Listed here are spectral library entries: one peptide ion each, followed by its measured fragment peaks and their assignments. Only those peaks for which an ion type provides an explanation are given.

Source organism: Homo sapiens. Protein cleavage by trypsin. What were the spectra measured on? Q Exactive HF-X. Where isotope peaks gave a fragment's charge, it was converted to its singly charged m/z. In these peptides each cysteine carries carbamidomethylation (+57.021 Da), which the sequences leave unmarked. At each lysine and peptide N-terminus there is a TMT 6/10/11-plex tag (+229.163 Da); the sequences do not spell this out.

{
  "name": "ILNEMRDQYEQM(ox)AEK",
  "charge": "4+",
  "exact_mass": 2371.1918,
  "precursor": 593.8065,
  "ions": {"1521.760": [100, "b10"], "1229.654": [99, "b8"], "376.276": [92, "y1"], "230.170": [71, "cleaved tag"], "576.359": [69, "y3"], "1392.717": [64, "b9"], "505.322": [60, "y2"], "1364.723": [56, "a9"], "136.076": [54, "immonium Y"], "1649.819": [48, "b11"], "1493.765": [48, "a10"], "1101.596": [43, "b7"], "102.055": [20, "immonium E"], "699.427": [20, "b4"], "1201.656": [19, "a8"], "101.071": [19, "immonium Q"], "1621.824": [18, "a11"], "659.397": [16, "y4-CH4SO"], "487.311": [15, "y2-H2O"], "343.255": [13, "b1"], "570.386": [12, "b3"], "456.340": [11, "b2"], "1632.800": [7, "b11-NH3"], "1732.854": [6, "b12-CH4SO"], "1375.692": [6, "b9-NH3"], "558.350": [6, "y3-H2O"], "1212.630": [6, "b8-NH3"]}
}
Probability: 99%

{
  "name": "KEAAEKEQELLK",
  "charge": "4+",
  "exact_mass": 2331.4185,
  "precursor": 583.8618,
  "ions": {"2332.431": [100, "prec"], "230.170": [17, "cleaved tag"], "376.275": [16, "y1"], "1730.993": [13, "b9"], "1844.072": [8, "b10"], "1816.083": [7, "a10"], "489.360": [6, "y2"], "1601.946": [5, "b8"], "716.469": [4, "b2"], "602.444": [4, "y3"], "1473.888": [3, "b7"], "688.475": [2, "a2"], "987.587": [2, "b5"], "731.486": [2, "y4"], "1746.004": [2, "y11"], "1345.846": [2, "y7"], "1573.953": [2, "a8"], "859.546": [2, "y5"], "1957.160": [2, "b11"], "1616.960": [2, "y10"], "1445.895": [2, "a7"]}
}
Probability: 99%

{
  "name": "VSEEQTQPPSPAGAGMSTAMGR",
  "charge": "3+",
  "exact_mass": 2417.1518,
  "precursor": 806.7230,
  "ions": {"1387.646": [100, "y15"], "1106.507": [53, "y12"], "1290.592": [37, "y14"], "674.357": [35, "b4"], "1031.522": [32, "b7"], "802.416": [27, "b5"], "885.452": [24, "b6-H2O"], "545.314": [22, "b3"], "938.418": [22, "y10"], "230.170": [22, "cleaved tag"], "282.145": [21, "int. PPS"], "903.462": [20, "b6"], "1193.540": [16, "y13"], "810.361": [14, "y8"], "1013.510": [13, "b7-H2O"], "1009.457": [12, "y11"], "175.119": [12, "y1"], "101.071": [11, "immonium Q"], "1003.527": [10, "a7"], "329.239": [10, "b1"], "185.092": [9, "int. PS"], "195.113": [8, "int. PP"], "622.299": [7, "y6"], "774.421": [7, "a5"], "875.466": [7, "a6"], "102.055": [6, "immonium E"], "416.271": [6, "b2"], "212.103": [5, "int. QT-H2O"], "881.398": [5, "y9"], "646.361": [5, "a4"], "301.243": [5, "a1"], "157.097": [5, "int. PS-CO"], "230.114": [4, "int. QT"], "141.102": [4, "int. PA-CO"], "167.082": [4, "int. PS-H2O"], "517.318": [4, "a3"], "169.097": [4, "int. PA"], "226.119": [4, "int. QP"], "158.093": [3, "y1-NH3"], "1272.580": [3, "y14-H2O"]}
}
Probability: 99%